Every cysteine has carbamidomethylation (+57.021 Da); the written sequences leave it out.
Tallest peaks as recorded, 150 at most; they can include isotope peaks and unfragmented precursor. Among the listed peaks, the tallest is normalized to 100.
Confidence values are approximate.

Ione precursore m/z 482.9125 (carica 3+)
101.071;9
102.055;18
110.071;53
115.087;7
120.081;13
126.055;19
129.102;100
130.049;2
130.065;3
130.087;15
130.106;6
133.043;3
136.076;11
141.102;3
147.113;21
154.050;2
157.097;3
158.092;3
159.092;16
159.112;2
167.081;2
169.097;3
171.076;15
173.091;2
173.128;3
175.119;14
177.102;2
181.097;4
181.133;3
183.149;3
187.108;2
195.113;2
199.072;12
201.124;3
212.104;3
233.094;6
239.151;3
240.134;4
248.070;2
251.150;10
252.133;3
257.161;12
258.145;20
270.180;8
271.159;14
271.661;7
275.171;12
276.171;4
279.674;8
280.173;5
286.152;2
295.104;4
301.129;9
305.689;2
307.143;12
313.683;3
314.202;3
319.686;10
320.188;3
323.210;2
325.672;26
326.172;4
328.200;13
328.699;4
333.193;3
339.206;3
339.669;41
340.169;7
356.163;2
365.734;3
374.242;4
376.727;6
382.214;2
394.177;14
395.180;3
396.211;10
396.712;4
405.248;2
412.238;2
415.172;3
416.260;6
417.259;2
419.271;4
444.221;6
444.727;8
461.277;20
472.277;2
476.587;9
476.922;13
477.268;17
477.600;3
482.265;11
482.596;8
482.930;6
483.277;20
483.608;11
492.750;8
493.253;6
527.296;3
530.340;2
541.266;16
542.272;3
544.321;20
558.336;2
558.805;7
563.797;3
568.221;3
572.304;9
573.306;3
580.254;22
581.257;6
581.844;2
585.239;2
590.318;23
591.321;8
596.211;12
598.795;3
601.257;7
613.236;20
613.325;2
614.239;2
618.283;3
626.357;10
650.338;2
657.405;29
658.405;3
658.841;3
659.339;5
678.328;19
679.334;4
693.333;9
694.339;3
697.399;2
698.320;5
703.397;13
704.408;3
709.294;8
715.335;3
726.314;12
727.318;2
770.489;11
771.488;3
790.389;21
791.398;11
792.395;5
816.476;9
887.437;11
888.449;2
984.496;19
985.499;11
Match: ESNYHLLESVQK (almost certain, 99%)
Modifications: none; Monoisotopic mass: 1445.7151 Da; Precursor error: +0.4 ppm; Explained intensity: 35%; Bonds covered: 10 of 11; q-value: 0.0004; Protein's organism: Nematostella vectensis
Marked peaks:
101.071,imm Q
102.055,a1
110.071,imm H
129.102,y1-H2O
130.087,y1-NH3
136.076,imm Y
147.113,y1
199.072,b2-H2O
257.161,y2-H2O
258.145,y2-NH3
275.171,y2
374.242,y3
415.172,internal NYH
461.277,y4
477.268,y8^2+
527.296,internal YHLL
558.805,y9^2+
572.304,y5-H2O
573.306,y5-H2O isotope
590.318,y5
591.321,y5 isotope
613.236,b5-H2O
614.239,b5-H2O isotope
650.338,y11-H2O^2+
659.339,y11^2+
703.397,y6
726.314,b6-H2O
727.318,b6-H2O isotope
816.476,y7

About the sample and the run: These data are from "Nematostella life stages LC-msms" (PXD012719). Sample source (organism): Nematostella vectensis. Enzyme: trypsin. Which instrument and fragmentation? Q Exactive and HCD.